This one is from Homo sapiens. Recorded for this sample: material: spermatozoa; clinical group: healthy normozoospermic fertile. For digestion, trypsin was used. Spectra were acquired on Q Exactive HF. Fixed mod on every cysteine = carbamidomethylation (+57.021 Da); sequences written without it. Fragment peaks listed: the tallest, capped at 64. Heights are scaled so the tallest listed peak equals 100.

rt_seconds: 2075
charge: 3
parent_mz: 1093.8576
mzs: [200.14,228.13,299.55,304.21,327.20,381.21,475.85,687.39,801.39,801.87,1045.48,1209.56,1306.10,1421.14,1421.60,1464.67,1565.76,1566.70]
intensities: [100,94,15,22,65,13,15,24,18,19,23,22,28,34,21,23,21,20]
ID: NIVITEHEVAQDDHLTQQYNEDRNPIST, probability 0.60
Annotated peaks: 200.14 is a2, 228.13 is b2, 327.20 is b3, 687.39 is y6, 801.39 is b14++, 1045.48 is y9, 1464.67 is b13